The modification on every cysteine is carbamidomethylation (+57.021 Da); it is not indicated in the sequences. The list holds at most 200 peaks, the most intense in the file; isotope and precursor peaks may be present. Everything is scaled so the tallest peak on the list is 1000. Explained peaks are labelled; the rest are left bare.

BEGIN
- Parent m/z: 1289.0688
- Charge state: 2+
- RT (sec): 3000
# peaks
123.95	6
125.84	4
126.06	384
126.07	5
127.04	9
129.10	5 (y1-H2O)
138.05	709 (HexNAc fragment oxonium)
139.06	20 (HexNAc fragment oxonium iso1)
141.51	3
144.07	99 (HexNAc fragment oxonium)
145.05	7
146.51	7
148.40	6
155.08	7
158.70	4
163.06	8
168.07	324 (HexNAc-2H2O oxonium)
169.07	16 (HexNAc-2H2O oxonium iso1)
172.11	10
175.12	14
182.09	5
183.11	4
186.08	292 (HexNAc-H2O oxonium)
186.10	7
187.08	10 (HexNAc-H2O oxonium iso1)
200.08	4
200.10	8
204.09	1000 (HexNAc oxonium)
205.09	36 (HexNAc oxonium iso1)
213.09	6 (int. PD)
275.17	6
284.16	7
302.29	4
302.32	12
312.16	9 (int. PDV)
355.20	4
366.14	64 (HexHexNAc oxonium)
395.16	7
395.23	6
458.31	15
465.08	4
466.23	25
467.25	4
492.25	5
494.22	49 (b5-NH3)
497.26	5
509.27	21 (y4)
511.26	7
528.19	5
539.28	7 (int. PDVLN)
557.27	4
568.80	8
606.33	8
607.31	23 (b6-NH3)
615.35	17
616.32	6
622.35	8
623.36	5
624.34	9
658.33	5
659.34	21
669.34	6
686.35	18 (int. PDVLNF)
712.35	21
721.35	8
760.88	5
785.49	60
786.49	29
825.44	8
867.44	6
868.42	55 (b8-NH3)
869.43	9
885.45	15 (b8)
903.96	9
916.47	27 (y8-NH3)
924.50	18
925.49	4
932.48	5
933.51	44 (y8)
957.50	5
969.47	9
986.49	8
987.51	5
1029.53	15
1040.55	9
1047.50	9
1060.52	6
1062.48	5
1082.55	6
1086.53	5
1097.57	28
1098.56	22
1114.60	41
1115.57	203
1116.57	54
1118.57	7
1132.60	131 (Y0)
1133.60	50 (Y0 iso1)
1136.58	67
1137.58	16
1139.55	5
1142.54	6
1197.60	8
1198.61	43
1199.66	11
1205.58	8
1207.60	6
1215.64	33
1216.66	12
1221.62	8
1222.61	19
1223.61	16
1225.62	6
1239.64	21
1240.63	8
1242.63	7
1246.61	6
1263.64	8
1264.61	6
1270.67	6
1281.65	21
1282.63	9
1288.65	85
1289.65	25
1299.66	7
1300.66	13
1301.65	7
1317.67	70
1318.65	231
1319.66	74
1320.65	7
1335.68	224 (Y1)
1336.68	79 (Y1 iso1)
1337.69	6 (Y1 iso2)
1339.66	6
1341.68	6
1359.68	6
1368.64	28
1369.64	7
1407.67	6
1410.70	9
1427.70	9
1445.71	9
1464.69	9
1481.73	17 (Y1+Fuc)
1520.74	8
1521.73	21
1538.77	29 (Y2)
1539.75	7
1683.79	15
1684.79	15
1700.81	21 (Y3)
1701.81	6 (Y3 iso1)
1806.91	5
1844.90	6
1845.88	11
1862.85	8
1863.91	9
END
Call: QAPDVLN[Glycan:HexNAc4Hex3Fuc1]FTK, 90%
Precursor mass error: -1.3 ppm
From protein: Mucin-2 (Fcgbpl1, E9PVG8)
Residues: 213-222
Species: Mus musculus
Order not fixed by the main ion series: Q1-A2, P3-L6, N7-F8, T9-K10

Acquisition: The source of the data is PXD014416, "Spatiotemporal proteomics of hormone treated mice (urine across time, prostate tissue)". The sample comes from Mus musculus. Conditions of this sample: material: prostate; treatment: untreated; time: 8 weeks. Enzyme used for proteolysis: trypsin. The instrument in this experiment was Q Exactive; ions were fragmented by HCD.